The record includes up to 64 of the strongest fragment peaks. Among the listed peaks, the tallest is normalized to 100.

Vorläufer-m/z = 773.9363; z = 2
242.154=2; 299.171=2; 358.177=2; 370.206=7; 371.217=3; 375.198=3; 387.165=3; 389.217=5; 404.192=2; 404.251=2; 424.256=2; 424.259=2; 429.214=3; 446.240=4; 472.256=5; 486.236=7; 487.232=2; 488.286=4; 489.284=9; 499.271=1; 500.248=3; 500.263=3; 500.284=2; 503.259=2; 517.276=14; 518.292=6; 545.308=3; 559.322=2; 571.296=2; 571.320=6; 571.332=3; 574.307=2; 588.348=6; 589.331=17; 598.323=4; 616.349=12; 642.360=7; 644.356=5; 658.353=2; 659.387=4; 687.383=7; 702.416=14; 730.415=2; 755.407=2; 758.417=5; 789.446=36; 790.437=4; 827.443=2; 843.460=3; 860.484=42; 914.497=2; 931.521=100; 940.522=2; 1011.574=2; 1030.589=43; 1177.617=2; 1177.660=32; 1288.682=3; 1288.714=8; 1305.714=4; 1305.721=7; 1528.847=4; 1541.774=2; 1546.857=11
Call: AGLQFVAASIANSGLK [high]
Theoretical neutral mass: 1545.8515 Da | Backbone bonds with an ion: 10 of 15 | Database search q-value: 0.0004 | Peptide ends: one end was not made by the enzyme
Peaks accounted for: y4 at 404.25; y5 at 518.29; y6 at 589.33; y7 at 702.42; y8 at 789.45; y9 at 860.48; y10 at 931.52; y11 at 1030.59; y12 at 1177.66; y13 at 1305.71; b3 at 242.15; b4 at 370.21; b5 at 517.28; b6 at 616.35; b7 at 687.38; b8 at 758.42; y5-H2O at 500.28; y6-H2O at 571.32; y9-NH3 at 843.46; y10-NH3 at 914.50; y13-NH3 at 1288.68; y13-H2O(2+) at 644.36; b5-H2O at 499.27; b5-NH3 at 500.25; b9-H2O at 827.44; b10-H2O at 940.52; a5 at 489.28; a6 at 588.35; a7 at 659.39; parent at 1546.86; internal GLQ at 299.17; internal LQF at 389.22; internal GLQF at 446.24; internal LQFV at 488.29

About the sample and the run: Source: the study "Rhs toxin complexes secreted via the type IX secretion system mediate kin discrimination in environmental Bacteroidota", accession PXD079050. Sample: Chryseobacterium nematophagum. Experimental condition: material: culture supernatant (secreted proteins); genotype: wild type; time: overnight culture; extract: TCA precipitation. Digested with trypsin. Data acquired on timsTOF HT.